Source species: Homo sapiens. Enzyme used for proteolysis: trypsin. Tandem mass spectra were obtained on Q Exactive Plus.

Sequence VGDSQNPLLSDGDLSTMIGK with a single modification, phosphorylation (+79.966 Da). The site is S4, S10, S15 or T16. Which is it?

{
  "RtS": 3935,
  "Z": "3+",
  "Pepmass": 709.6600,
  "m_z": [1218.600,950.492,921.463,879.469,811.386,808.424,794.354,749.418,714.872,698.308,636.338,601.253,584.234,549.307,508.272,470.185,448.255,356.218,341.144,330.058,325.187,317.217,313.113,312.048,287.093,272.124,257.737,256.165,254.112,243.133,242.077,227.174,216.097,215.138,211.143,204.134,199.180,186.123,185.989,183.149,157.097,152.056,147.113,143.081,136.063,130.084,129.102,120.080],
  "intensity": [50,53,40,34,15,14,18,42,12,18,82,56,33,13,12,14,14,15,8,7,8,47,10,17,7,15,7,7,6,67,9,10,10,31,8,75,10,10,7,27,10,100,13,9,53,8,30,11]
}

The evidence from y6 at 636.338, y7 at 749.418 and y9 at 921.463 fits S10 and not S15. ion(s): b6 at 601.253, b7 at 698.308 and b8 at 811.386 | fits: S10 | does not fit: S4. y6 at 636.338, y7 at 749.418 and y9 at 921.463: consistent with S10, not with T16. With the modification at S10, the peptide reads VGDSQNPLLS[+79.9663]DGDLSTMIGK.

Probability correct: 0.99
Fragment ions: [(129.102, "a2"), (130.084, "y1-NH3"), (147.113, "y1"), (157.097, "b2"), (183.149, "internal PL-CO"), (186.123, "y2-H2O"), (199.180, "internal LL-CO"), (204.134, "y2"), (211.143, "internal PL"), (216.097, "internal SQ"), (227.174, "internal LL"), (254.112, "b3-H2O"), (272.124, "b3"), (317.217, "y3"), (325.187, "internal NPL"), (341.144, "b4-H2O"), (448.255, "y4"), (470.185, "b5-NH3"), (549.307, "y5"), (584.234, "b6-NH3"), (601.253, "b6"), (636.338, "y6"), (698.308, "b7"), (714.872, "y14-H3PO4++"), (749.418, "y7"), (794.354, "b8-NH3"), (811.386, "b8"), (921.463, "y9"), (1218.600, "y12-H3PO4")]